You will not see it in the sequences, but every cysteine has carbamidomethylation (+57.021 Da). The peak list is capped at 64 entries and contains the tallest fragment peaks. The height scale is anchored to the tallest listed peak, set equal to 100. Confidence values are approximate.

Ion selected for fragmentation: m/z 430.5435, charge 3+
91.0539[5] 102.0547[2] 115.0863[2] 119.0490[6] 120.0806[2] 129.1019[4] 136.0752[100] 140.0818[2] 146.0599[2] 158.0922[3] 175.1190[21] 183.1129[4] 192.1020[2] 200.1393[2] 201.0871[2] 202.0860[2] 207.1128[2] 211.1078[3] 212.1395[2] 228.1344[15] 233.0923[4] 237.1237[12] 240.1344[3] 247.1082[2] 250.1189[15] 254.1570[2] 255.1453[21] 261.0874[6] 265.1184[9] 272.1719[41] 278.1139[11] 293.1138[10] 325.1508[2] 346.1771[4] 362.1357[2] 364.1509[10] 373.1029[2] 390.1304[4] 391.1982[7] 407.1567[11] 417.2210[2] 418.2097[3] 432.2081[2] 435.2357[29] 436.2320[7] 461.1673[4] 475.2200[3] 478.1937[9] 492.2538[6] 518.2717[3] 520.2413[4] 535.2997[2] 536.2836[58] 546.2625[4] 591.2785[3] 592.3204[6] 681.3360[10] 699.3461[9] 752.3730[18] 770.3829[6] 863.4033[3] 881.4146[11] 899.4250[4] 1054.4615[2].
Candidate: INYEAYTYPR
Estimated confidence: likely, 80%
Could also be: LNYEAYTYPR [unlikely, 15%]
Fragment matches (best match):
| m/z | ion |
|---|---|
| 102.0547 | E immonium |
| 136.0752 | Y immonium |
| 158.0922 | y1-NH3+ |
| 175.1190 | y1+ |
| 200.1393 | a2+ |
| 201.0871 | internal EA |
| 211.1078 | b2-NH3+ |
| 228.1344 | b2+ |
| 237.1237 | internal YT-CO |
| 247.1082 | internal YT-H2O |
| 250.1189 | internal NY-CO |
| 255.1453 | y2-NH3+ |
| 265.1184 | internal YT |
| 272.1719 | y2+ |
| 278.1139 | internal NY |
| 293.1138 | internal YE |
| 364.1509 | internal YEA |
| 391.1982 | b3+ |
| 407.1567 | internal NYE |
| 418.2097 | y3-NH3+ |
| 435.2357 | y3+ |
| 478.1937 | internal NYEA |
| 518.2717 | y4-H2O+ |
| 520.2413 | b4+ |
| 536.2836 | y4+ |
| 591.2785 | b5+ |
| 681.3360 | y5-H2O+ |
| 699.3461 | y5+ |
| 752.3730 | y6-H2O+ |
| 770.3829 | y6+ |
| 881.4146 | y7-H2O+ |
| 899.4250 | y7+ |

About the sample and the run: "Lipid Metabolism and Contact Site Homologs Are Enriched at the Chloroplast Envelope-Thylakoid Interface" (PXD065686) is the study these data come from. Organism: Lathyrus oleraceus. Sample conditions: material: chloroplast membrane fraction; extract: sucrose gradient membrane fraction, in-gel tryptic digest. The peptides result from digestion with trypsin. Instrument for these spectra: Orbitrap Eclipse.